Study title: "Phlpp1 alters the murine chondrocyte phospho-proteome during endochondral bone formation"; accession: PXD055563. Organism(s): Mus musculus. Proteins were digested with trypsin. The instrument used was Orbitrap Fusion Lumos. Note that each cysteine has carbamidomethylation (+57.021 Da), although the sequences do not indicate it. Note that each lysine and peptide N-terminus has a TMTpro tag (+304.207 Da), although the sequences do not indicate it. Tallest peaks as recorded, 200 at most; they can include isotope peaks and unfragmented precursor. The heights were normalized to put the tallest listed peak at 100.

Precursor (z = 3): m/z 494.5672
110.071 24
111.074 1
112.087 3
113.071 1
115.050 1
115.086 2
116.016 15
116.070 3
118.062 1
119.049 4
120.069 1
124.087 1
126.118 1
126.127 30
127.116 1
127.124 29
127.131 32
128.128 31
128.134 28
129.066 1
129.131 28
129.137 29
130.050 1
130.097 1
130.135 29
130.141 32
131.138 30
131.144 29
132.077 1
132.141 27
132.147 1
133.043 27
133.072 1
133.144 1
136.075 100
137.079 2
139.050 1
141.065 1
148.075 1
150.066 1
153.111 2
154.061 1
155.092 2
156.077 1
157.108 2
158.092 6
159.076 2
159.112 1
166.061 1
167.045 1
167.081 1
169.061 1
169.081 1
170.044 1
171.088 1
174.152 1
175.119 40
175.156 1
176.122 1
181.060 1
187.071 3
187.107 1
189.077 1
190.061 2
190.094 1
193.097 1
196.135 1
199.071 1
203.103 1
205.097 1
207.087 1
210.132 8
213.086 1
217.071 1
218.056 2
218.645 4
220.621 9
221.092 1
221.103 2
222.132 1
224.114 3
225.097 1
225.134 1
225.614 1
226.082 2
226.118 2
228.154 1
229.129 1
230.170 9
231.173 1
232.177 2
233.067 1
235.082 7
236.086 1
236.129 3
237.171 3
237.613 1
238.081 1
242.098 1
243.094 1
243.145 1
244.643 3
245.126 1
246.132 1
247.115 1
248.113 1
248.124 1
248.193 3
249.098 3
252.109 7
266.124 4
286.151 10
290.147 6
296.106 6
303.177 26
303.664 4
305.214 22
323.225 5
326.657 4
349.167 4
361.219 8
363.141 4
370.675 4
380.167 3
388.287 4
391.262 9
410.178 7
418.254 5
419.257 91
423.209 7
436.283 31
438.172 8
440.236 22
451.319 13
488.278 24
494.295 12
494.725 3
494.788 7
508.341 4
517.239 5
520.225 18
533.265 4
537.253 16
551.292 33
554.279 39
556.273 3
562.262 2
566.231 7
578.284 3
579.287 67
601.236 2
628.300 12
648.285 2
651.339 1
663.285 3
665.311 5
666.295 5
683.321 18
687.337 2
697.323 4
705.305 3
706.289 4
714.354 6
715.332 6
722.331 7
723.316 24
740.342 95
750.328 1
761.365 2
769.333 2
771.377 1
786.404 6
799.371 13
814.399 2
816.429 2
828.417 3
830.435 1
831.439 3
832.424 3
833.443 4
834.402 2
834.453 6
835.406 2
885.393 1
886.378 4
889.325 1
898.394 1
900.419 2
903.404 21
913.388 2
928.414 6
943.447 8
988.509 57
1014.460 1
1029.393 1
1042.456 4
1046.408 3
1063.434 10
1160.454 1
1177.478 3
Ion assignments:
175.119 → y1 +R
303.177 → y2 +Q
440.236 → y3 +H
220.621 → y3 2+
554.279 → y4 +N
683.321 → y5 +E
740.342 → y6 +G
370.675 → y6 2+
903.404 → y7 +Y
1063.434 → y8 +C
419.257 → b1 +N
579.287 → b2 +C
799.371 → b4 +YG
928.414 → b5 +E
1042.456 → b6 +N
157.108 → y1-H2O
158.092 → y1-NH3
286.151 → y2-NH3
423.209 → y3-NH3
537.253 → y4-NH3
665.311 → y5-H2O
666.295 → y5-NH3
722.331 → y6-H2O
723.316 → y6-NH3
885.393 → y7-H2O
886.378 → y7-NH3
1046.408 → y8-NH3
562.262 → b2-NH3
391.262 → a1
551.292 → a2
714.354 → a3
771.377 → a4
900.419 → a5
1014.460 → a6
159.076 → internal GE-CO
169.061 → internal GE-H2O
187.071 → internal GE
193.097 → internal YG-CO
221.092 → internal YG
224.114 → internal NH-CO
252.109 → internal NH
266.124 → internal HQ
380.167 → internal NHQ
438.172 → internal GENH
110.071 → imm(H)
112.087 → imm(R-NH3)
133.043 → imm(C(cam))
136.075 → imm(Y)
305.214 → cleaved tag
126.118 → reporter
126.127 → reporter
127.124 → reporter
127.131 → reporter
128.128 → reporter
128.134 → reporter
129.131 → reporter
129.137 → reporter
130.135 → reporter
130.141 → reporter
131.138 → reporter
131.144 → reporter
132.141 → reporter
132.147 → reporter
133.144 → reporter
111.074 → imm(H) 13C
137.079 → imm(Y) 13C
176.122 → y1 13C
Top candidate: NCYGENHQR
Assignment confidence: 99%
Mods: only the fixed ones | Monoisotopic mass: 1480.6802 Da | Bond coverage: 8 of 8 | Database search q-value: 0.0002 | Protein match: NEDD8 ultimate buster 1 (Nub1, P54729) | Residues: 315-323 | Taxon: Mus musculus